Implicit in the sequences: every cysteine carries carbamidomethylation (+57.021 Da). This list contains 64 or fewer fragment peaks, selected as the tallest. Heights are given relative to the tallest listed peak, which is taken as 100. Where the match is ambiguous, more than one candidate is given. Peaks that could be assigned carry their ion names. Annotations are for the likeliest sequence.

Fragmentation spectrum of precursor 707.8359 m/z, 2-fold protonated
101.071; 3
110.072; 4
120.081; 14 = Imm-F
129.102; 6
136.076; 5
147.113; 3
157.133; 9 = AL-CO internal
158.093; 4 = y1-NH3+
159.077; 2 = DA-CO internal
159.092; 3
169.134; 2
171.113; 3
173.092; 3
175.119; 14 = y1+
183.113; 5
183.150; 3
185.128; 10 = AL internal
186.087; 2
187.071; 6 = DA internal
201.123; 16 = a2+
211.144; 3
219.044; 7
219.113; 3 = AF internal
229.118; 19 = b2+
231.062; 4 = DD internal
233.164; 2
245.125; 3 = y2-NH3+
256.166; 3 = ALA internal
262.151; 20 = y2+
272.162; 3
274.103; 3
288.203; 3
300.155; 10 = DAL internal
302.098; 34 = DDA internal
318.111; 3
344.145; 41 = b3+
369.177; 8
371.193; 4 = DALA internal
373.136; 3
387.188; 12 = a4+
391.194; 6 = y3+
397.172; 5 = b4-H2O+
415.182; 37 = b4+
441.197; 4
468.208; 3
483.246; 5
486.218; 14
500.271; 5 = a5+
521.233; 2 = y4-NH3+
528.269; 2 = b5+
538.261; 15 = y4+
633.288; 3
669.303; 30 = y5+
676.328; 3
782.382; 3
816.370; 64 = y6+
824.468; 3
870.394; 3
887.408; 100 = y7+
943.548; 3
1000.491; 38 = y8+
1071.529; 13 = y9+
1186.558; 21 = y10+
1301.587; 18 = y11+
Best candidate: IDDALAFMFESR (99%)
Mods: none
Formula: C63H95N15O20S
Calculated mass: 1413.6599 Da
Precursor error: -1.8 ppm
Share of listed intensity explained: 83%
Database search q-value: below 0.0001
Precursor neutral mass: 1413.657 Da
Order taken from the database: none

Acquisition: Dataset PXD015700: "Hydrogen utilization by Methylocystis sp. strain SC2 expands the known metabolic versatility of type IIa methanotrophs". The biological source of the sample is Methylocystis hydrogenophila. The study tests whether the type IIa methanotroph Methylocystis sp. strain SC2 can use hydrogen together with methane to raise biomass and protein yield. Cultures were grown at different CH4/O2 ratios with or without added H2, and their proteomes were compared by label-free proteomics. Sample details: strain: SC2; material: cells. The protease used was trypsin. Mass spectrometer: Q Exactive.